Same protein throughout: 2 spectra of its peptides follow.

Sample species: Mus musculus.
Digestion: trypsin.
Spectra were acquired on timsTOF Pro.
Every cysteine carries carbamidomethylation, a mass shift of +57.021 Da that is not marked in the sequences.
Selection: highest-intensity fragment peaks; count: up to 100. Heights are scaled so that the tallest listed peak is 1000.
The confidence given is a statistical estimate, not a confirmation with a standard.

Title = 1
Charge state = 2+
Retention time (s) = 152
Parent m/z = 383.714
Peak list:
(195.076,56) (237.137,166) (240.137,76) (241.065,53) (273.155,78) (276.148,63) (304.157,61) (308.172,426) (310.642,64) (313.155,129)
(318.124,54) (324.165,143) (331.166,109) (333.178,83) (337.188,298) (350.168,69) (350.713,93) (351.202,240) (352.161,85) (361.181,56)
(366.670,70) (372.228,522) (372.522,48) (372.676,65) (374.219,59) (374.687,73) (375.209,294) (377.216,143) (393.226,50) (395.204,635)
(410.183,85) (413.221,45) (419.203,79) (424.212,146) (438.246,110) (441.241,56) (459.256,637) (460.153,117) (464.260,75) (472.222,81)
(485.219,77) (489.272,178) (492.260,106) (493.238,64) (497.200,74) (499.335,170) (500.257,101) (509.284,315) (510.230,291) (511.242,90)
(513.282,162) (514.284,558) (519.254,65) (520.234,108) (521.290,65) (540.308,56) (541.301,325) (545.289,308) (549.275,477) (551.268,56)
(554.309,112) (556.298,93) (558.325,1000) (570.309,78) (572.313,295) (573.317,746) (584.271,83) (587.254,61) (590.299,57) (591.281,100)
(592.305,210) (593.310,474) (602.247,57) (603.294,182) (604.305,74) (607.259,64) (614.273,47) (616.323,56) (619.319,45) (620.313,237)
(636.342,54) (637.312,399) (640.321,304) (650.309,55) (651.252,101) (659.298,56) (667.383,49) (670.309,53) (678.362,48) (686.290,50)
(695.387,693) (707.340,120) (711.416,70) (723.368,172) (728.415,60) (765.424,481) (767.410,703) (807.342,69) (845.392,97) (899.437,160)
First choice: AHVSPQK, confident, 99%
Peak assignments: 308.172 (b3+); 324.165 (int HVS); 372.228 (y3+); 395.204 (b4+); 441.241 (y4-H2O+); 459.256 (y4+); 464.260 (a5+); 492.260 (b5+); 540.308 (y5-H2O+); 541.301 (y5-NH3+); 558.325 (y5+); 603.294 (b6-NH3+); 620.313 (b6+); 678.362 (y6-NH3+); 695.387 (y6+)

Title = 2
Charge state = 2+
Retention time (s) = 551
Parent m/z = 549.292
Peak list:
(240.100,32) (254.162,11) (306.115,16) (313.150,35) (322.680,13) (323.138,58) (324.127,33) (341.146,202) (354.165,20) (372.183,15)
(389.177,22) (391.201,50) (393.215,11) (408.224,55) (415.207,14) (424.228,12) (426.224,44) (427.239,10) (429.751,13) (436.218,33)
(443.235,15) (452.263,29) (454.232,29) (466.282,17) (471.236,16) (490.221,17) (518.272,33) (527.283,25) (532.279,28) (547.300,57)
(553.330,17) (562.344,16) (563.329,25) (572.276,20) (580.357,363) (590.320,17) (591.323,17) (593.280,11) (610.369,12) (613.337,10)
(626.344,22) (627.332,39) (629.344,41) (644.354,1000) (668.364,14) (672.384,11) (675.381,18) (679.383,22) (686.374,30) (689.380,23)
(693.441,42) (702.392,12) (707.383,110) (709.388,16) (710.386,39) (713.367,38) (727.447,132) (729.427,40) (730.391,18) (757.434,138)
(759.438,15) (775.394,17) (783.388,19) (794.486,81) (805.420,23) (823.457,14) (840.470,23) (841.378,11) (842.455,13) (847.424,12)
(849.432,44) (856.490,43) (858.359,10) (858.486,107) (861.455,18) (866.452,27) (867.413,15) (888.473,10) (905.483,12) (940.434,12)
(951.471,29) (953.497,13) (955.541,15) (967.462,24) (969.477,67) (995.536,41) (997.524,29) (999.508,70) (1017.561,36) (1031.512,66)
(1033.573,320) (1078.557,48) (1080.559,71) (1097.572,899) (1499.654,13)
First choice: [-17.0265]-QQTLPRPM[+15.9949]K, confident, 99%
Peak assignments: 240.100 (b2+); 313.150 (a3+); 322.680 (y5++); 323.138 (b3-H2O+); 341.146 (b3+); 391.201 (y3+); 429.751 (y7++); 436.218 (b4-H2O+); 454.232 (b4+); 547.300 (y4+); 580.357 (y5-CH4SO+); 627.332 (y5-NH3+); 644.354 (y5+); 689.380 (b6-H2O+); 693.441 (y6-CH4SO+); 707.383 (b6+); 757.434 (y6+); 794.486 (y7-CH4SO+); 840.470 (y7-H2O+); 858.486 (y7+); 951.471 (b8+); 1097.572 (parent+)

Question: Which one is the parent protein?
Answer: Protein bassoon (Bsn, O88737).